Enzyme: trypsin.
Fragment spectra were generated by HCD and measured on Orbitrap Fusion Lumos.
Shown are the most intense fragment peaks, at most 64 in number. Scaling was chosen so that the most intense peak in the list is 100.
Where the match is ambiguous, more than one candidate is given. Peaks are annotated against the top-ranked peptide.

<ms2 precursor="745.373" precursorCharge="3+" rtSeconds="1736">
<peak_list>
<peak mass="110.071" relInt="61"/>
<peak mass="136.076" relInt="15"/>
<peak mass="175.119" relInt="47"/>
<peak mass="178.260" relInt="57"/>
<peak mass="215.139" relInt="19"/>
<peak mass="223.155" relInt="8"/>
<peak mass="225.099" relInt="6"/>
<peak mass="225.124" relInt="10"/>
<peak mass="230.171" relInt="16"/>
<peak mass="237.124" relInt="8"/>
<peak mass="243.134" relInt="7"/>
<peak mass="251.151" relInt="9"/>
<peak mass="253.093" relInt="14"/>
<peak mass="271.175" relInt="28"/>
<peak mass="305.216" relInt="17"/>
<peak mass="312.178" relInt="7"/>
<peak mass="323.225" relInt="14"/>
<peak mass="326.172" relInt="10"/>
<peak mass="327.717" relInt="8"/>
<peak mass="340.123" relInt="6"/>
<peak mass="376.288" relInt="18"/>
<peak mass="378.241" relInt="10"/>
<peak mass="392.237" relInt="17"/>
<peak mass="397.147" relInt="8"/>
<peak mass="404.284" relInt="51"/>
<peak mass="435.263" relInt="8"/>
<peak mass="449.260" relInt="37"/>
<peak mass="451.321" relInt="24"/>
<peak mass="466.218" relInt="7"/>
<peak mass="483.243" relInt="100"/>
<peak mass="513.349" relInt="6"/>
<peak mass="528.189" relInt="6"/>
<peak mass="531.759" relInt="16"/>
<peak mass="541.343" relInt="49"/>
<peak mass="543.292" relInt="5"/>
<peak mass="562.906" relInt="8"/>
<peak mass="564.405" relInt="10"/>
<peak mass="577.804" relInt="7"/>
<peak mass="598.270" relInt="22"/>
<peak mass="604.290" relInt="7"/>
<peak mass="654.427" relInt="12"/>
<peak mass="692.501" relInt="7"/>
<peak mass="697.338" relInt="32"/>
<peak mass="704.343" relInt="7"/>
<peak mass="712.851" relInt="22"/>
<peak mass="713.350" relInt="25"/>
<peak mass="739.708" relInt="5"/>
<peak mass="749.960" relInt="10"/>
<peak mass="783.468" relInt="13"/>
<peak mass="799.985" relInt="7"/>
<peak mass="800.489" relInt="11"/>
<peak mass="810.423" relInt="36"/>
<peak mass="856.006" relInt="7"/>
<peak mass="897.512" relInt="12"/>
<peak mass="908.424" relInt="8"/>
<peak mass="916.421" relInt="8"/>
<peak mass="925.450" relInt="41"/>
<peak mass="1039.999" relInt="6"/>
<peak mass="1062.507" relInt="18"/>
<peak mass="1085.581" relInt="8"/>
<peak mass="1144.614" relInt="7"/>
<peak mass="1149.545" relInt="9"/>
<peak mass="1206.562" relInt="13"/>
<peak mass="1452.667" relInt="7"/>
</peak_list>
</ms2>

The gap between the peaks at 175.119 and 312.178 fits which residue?
Observed 137.059, residue mass 137.059, matched to histidine (H).

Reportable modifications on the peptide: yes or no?
Yes, namely a TMTpro tag on the N-terminus.

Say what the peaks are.
110.071: imm(H); 175.119: y1; 215.139: LE-CO internal; 223.155: HL-CO internal; 225.099: SH internal; 225.124: LE-H2O internal; 243.134: LE internal; 251.151: HL internal; 253.093: HD internal; 271.175: b2^2; 305.216: cleaved tag; 312.178: y2; 327.717: b3^2; 340.123: SHD internal; 376.288: a1; 392.237: b4^2; 397.147: GSHD internal; 404.284: b1; 449.260: b5^2; 466.218: y4-NH3; 483.243: y4; 513.349: a2; 531.759: y9^2; 541.343: b2; 543.292: b7^2; 577.804: b8-H2O^2; 598.270: y5; 654.427: b3; 697.338: y6; 704.343: b10-NH3^2; 712.851: b10^2; 713.350: b10^2+i; 783.468: b4; 810.423: y7; 897.512: b5; 908.424: y8-NH3; 925.450: y8; 1062.507: y9; 1085.581: b7; 1149.545: y10; 1206.562: y11

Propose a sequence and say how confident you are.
{"[+304.2071]-VHLENMGSHDIVDGNHR": "very high"}

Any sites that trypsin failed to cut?
No.

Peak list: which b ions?
b1, b2, b3, b4, b5, b7 and b10.

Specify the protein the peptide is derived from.
Spectrin beta chain, erythrocytic (Sptb, P15508), residues 128 to 144; it is shared, with other genes numbering 2.